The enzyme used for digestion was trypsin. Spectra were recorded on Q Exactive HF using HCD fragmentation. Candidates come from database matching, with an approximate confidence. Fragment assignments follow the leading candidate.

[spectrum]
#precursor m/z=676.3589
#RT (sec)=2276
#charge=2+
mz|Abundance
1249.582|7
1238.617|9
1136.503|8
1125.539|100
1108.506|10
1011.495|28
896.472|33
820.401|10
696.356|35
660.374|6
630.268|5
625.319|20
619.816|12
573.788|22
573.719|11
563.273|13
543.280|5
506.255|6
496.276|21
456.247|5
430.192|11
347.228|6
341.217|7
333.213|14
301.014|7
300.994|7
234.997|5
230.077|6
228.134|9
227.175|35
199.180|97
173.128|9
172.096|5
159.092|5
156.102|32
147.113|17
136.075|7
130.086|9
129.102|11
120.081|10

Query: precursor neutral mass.
Neutral mass = 2 × (m/z − 1.00728) = 1350.703 Da.

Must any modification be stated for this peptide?
Yes, list lactylation on K5.

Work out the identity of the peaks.
147.113 (y1) | 333.213 (y3) | 496.276 (y4) | 625.319 (y5) | 696.356 (y6) | 896.472 (y7) | 1011.495 (y8) | 506.255 (y8++) | 1125.539 (y9) | 563.273 (y9++) | 1238.617 (y10) | 619.816 (y10++) | 227.175 (b2) | 341.217 (b3) | 456.247 (b4) | 129.102 (y1-H2O) | 130.086 (y1-NH3) | 1108.506 (y9-NH3) | 199.180 (a2) | 228.134 (internal-LN) | 230.077 (internal-ND) | 430.192 (internal-NDK[+72.0211]) | 543.280 (internal-LNDK[+72.0211]) | 136.075 (immonium Y)

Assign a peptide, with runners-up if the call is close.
{"LLNDK[+72.0211]AEYSVK": "very likely, 90%"}

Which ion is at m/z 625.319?
The ion observed at m/z 625.319 is y5. It represents the last 5 residues (EYSVK), charge 1+.

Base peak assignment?
The peak at m/z 1125.539 is the ion y9, which here means the last 9 residues (NDKAEYSVK), charge 1+.

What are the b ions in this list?
b2, b3 and b4.